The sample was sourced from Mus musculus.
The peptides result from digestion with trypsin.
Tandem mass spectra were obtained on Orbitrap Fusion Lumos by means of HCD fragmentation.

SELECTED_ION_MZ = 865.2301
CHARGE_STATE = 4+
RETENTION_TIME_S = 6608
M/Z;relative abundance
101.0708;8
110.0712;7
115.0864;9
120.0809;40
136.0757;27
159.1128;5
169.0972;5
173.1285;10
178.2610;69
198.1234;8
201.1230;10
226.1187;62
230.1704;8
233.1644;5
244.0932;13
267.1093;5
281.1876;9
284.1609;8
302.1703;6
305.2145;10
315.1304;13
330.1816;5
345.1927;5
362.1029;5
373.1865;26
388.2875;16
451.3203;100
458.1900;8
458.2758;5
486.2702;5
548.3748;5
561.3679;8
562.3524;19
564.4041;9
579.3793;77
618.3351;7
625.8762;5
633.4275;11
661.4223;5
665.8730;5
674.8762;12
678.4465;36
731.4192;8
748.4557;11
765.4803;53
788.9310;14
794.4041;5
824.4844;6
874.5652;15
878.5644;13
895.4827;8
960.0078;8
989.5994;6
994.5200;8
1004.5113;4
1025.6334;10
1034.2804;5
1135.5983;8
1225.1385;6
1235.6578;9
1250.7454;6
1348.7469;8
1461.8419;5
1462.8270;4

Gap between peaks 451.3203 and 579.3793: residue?
The gap comes to 128.0590. The residue that fits is glutamine (Q), residue mass 128.0586.

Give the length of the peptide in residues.
Length: 26 residues.

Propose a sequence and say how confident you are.
AGLSLK[TMTpro]DMDLIDVNEAFAPQFLSVQK[TMTpro]
P(correct): 0.99

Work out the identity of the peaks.
451.3203: y1, 579.3793: y2, 226.1187: internal-PQ, 765.4803: y4, 120.0809: immonium F, 678.4465: y3, 373.1865: internal-PQF, 562.3524: y2-NH3, 874.5652: b6, 788.9310: b12^2, 244.0932: internal-NE, 878.5644: y5, 315.1304: internal-NEA, 674.8762: b10^2, 633.4275: internal-SLK[TMTpro], 748.4557: y4-NH3, 305.2145: tag ion, 201.1230: internal-LS, 1025.6334: y6, 173.1285: internal-LS-CO, 1235.6578: b9, 561.3679: y2-H2O, 198.1234: internal-PQ-CO, 960.0078: b15^2, 1348.7469: b10, 101.0708: a2, 895.4827: b14^2, 731.4192: b11^2, 458.1900: internal-DVNE, 618.3351: b9^2, 989.5994: b7, 1250.7454: y8, 625.8762: y8^2, 794.4041: internal-K[TMTpro]DMD, 362.1029: internal-DMD, 661.4223: y3-NH3, 486.2702: internal-PQFL, 1461.8419: b11, 169.0972: internal-AP, 665.8730: b10-H2O^2

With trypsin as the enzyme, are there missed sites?
The chain stayed uncut after K6, which makes 1.